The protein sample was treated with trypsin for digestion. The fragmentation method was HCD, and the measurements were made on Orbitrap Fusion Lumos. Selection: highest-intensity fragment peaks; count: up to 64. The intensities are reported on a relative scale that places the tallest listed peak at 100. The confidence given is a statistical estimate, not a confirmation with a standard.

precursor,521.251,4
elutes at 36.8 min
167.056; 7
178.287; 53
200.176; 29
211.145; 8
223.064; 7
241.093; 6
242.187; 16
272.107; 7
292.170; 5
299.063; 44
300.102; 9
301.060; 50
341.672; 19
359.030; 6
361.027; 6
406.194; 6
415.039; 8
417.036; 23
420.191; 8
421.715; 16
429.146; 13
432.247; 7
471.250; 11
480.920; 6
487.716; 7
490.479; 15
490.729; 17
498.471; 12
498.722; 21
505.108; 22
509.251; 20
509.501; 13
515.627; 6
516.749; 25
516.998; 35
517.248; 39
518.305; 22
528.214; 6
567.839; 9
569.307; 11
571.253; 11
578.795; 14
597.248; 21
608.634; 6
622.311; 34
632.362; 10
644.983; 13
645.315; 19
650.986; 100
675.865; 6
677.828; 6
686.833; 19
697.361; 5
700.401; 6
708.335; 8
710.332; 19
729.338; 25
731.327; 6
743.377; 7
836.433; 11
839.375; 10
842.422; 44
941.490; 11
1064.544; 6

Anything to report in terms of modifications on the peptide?
Yes - carbamidomethylation on C14.

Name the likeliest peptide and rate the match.
MGAHAEIESNTVIC(+57.02)HGVEK [0.99]

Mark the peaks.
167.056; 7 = none
178.287; 53 = none
200.176; 29 = none
211.145; 8 = none
223.064; 7 = none
241.093; 6 = none
242.187; 16 = none
272.107; 7 = none
292.170; 5 = none
299.063; 44 = none
300.102; 9 = none
301.060; 50 = none
341.672; 19 = none
359.030; 6 = none
361.027; 6 = none
406.194; 6 = none
415.039; 8 = none
417.036; 23 = none
420.191; 8 = b8(2+)
421.715; 16 = y7(2+)
429.146; 13 = none
432.247; 7 = y4
471.250; 11 = y8(2+)
480.920; 6 = none
487.716; 7 = none
490.479; 15 = none
490.729; 17 = none
498.471; 12 = none
498.722; 21 = none
505.108; 22 = none
509.251; 20 = none
509.501; 13 = none
515.627; 6 = none
516.749; 25 = p-H2O(4+)
516.998; 35 = p-NH3(4+)
517.248; 39 = p-NH3(4+) isotope
518.305; 22 = none
528.214; 6 = none
567.839; 9 = none
569.307; 11 = y5
571.253; 11 = b11(2+)
578.795; 14 = y10(2+)
597.248; 21 = b6
608.634; 6 = none
622.311; 34 = y11(2+)
632.362; 10 = none
644.983; 13 = none
645.315; 19 = none
650.986; 100 = y18(3+)
675.865; 6 = none
677.828; 6 = y12-H2O(2+)
686.833; 19 = y12(2+)
697.361; 5 = none
700.401; 6 = none
708.335; 8 = none
710.332; 19 = b7
729.338; 25 = y6
731.327; 6 = none
743.377; 7 = y13(2+)
836.433; 11 = none
839.375; 10 = b8
842.422; 44 = y7
941.490; 11 = y8
1064.544; 6 = none